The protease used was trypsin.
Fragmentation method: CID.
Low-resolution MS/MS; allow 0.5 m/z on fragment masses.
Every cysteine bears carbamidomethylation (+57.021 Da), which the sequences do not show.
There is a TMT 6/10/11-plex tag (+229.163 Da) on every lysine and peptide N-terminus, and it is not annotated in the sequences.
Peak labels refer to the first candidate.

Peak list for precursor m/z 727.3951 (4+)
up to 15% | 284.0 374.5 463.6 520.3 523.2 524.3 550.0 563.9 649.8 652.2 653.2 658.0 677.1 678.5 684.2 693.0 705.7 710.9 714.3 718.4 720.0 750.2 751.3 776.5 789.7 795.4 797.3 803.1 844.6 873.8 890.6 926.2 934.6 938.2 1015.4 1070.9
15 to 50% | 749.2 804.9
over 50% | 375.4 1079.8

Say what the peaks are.
ion	m/z
y(4)²⁺	375.4
y(2)	523.2
y(2) isotope	524.3
y(3)	652.2
y(3) isotope	653.2
b(4)	684.2
y(4)	749.2
y(4) isotope	750.2
y(12)²⁺	776.5
b(13)²⁺	804.9
y(15)²⁺	934.6
b(15)²⁺	938.2
b(18)²⁺	1079.8

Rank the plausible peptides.
1. ELLVIELSDNPGVHEPGEPEFK: 99%

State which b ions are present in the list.
b4, b13, b15 and b18.

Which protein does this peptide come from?
Carboxypeptidase E (Cpe, Q00493), residues 87 to 108.

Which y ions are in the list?
y2, y3, y4, y12 and y15.

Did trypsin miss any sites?
No site was missed.